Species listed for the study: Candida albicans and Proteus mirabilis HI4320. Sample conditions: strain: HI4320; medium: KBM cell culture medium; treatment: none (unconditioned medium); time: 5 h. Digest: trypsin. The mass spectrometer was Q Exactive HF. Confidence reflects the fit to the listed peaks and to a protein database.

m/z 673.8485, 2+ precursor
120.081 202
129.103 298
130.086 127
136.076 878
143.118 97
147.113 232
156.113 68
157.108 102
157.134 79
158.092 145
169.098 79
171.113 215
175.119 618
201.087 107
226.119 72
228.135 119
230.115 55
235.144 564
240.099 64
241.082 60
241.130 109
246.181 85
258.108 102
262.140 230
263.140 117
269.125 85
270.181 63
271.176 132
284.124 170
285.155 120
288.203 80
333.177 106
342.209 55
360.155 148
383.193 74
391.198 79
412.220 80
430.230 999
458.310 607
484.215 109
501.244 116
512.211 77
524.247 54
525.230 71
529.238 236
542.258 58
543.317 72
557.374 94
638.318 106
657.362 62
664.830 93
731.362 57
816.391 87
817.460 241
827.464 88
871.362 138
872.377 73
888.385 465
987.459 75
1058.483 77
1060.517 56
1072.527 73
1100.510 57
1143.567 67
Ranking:
- YVQEGLNIPADK: 99%
Modified residues: none
Chemical formula: C60H95N15O20
Calculated monoisotopic mass: 1345.6878 Da
Precursor mass error: -4.0 ppm
Share of listed intensity explained: 41%
Backbone bonds with an ion: 9 of 11
Taxon: Proteus mirabilis
Explained peaks: 129.103 y1-H2O | 130.086 y1-NH3 | 136.076 imm Y | 147.113 y1 | 235.144 a2 | 262.140 y2 | 263.140 b2 | 284.124 internal-PAD | 285.155 internal-GLN | 333.177 y3 | 391.198 b3 | 412.220 y4-H2O | 430.230 y4 | 543.317 y5 | 657.362 y6 | 827.464 y8